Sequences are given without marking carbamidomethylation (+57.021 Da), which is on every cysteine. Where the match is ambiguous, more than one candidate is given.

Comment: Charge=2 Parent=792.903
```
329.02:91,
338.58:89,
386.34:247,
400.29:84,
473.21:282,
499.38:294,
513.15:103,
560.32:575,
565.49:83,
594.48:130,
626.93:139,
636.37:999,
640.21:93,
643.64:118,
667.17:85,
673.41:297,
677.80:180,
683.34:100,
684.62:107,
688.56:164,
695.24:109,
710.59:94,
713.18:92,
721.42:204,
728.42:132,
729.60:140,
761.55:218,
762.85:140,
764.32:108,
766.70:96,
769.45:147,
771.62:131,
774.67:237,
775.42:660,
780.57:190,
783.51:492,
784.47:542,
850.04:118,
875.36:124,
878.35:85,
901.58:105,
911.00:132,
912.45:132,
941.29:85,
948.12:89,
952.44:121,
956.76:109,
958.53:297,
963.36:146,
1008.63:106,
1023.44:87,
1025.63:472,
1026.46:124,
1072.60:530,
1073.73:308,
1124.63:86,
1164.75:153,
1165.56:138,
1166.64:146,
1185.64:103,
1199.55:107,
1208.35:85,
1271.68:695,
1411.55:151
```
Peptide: AAEQLNGLDISSGPGR [0.99]
Chemical formula: C65H109N21O25
Theoretical neutral mass: 1583.7903 Da
Intensity explained: 34%
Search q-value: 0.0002
Protein: Translation machinery-associated protein 22 (KP509_38G043600, A0A8T2Q542)
Protein's organism: Ceratopteris richardii
Observed mass: 1583.791 Da
Residues whose order the peaks leave open: A1-Q4, L8-D9, G13-R16
Interpreted peaks:
386.34 y4+
400.29 b4+
473.21 y5+
560.32 y6+
673.41 y7+
769.45 a8+
783.51 p-H2O++
901.58 y9+
912.45 b9+
958.53 y10+
1008.63 b10-NH3+
1025.63 b10+
1026.46 b10+ iso1
1072.60 y11+
1073.73 y11+ iso1
1185.64 y12+
1199.55 b12+

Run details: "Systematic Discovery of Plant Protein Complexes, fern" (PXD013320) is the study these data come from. This one is from Ceratopteris richardii. Experimental condition: run type: fraction series; material: frond extract; extract: native extract, size exclusion chromatography. Proteins were cut into peptides with trypsin. MS/MS acquired on Orbitrap Fusion. Fragment masses are of low resolution, good to about 0.5 m/z.